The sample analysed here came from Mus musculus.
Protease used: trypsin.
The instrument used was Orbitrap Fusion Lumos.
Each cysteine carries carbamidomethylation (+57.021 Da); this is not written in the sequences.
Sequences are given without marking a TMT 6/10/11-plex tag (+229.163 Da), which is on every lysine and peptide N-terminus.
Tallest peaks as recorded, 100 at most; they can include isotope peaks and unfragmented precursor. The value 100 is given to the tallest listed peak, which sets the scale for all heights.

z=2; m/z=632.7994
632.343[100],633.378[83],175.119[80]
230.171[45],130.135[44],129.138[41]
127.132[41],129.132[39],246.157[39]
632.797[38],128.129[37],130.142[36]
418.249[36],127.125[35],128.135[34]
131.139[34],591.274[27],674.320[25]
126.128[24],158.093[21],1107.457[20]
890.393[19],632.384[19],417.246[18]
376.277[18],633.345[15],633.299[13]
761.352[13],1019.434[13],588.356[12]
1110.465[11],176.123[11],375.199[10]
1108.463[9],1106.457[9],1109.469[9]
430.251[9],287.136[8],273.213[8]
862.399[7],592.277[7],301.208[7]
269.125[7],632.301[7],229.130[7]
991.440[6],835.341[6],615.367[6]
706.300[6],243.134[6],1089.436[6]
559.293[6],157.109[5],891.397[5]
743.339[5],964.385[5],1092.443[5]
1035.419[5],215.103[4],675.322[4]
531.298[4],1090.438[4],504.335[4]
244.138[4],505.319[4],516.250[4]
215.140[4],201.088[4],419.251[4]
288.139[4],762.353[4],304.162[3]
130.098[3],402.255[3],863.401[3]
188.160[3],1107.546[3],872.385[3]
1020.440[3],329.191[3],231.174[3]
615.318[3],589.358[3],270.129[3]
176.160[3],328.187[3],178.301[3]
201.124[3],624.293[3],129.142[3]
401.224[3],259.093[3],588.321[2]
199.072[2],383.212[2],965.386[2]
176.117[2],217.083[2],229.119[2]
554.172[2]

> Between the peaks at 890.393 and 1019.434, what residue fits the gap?
It works out to 129.041, which fits glutamate (E) (residue mass 129.043).

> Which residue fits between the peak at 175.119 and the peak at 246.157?
The observed gap, 71.038, agrees with the residue mass of alanine (A), 71.037.

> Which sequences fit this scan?
AEEDSEEAR, high, 99%

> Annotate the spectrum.
tag reporter 126.13, tag reporter 127.13, tag reporter 127.13, tag reporter 128.13, tag reporter 128.14, tag reporter 129.13, tag reporter 129.14, tag reporter 129.14, tag reporter 130.14, tag reporter 130.14, tag reporter 131.14, y1-H2O 157.11, y1-NH3 158.09, y1 175.12, y1 isotope 176.12, SE-H2O internal 199.07, EA internal 201.09, SE internal 217.08, y2-NH3 229.13, whole tag 230.17, whole tag isotope 231.17, y2 246.16, EE internal 259.09, a1 273.21, y5-H2O²⁺ 287.14, b1 301.21, y3 375.20, a2 402.26, b2 430.25, a3 531.30, b3 559.29, y5 591.27, y5 isotope 592.28, p²⁺ 632.80, p²⁺ isotope 633.30, b4 674.32, b4 isotope 675.32, y6 706.30, b5-H2O 743.34, b5 761.35, b5 isotope 762.35, y7 835.34, a6 862.40, a6 isotope 863.40, b6-H2O 872.39, b6 890.39, b6 isotope 891.40, y8 964.39, y8 isotope 965.39, a7 991.44, b7 1019.43, b7 isotope 1020.44

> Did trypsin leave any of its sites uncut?
The peptide contains none.

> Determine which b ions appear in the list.
b1, b2, b3, b4, b5, b6 and b7.

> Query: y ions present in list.
y1, y2, y3, y5, y6, y7 and y8.

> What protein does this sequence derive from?
Hsp90 co-chaperone Cdc37 (Cdc37, Q61081), residues 137 to 145.